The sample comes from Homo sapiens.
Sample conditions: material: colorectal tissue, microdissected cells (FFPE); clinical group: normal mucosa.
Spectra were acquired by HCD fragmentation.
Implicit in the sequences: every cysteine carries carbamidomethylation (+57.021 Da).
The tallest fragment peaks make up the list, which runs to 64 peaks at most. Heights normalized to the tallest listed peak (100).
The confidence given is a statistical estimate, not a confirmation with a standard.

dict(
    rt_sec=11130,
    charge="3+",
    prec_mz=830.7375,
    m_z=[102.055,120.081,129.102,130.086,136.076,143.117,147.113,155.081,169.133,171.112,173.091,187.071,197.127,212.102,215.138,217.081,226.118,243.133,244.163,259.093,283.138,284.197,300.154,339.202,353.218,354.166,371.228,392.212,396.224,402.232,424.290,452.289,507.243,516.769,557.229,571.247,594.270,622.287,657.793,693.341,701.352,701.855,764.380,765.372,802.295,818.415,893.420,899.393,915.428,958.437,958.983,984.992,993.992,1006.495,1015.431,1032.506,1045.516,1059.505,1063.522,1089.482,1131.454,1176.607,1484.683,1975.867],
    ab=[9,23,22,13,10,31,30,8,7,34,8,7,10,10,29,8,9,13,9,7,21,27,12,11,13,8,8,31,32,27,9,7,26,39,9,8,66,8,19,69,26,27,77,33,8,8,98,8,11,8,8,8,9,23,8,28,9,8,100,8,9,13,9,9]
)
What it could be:
1. GLLSVDCSEAGPGALGLEAVSDSGTK (prob. 0.99)
Modifications: only the fixed ones; Molecular formula: C103H172N28O41S; Mass error: -2.0 ppm; Backbone bonds with an ion: 14 of 25; Source protein: Filamin-B (FLNB, O75369); Location: 1152-1177; Protein's organism: Homo sapiens; Stretches of unproven order: G1-L2, V5-G11, P12-A14, S23-T25
Peak identities: {"Imm-E": 102.055, "y1-H2O": 129.102, "y1-NH3": 130.086, "a2": 143.117, "y1": 147.113, "internal-GP": 155.081, "b2": 171.112, "internal-GPG": 212.102, "internal-LE-CO": 215.138, "internal-SE": 217.081, "internal-AGP": 226.118, "internal-LE": 243.133, "internal-AGPG": 283.138, "b3": 284.197, "internal-GLE": 300.154, "internal-PGAL": 339.202, "b4-H2O": 353.218, "b4": 371.228, "y4": 392.212, "internal-PGALG": 396.224, "b5-H2O": 452.289, "y5": 507.243, "y6": 594.270, "y7": 693.341, "y15²⁺": 701.352, "y15²⁺ M+1": 701.855, "y8": 764.380, "y9": 893.420, "y10": 1006.495, "y11-H2O": 1045.516, "y11": 1063.522, "b11": 1089.482, "y12": 1176.607, "b16": 1484.683}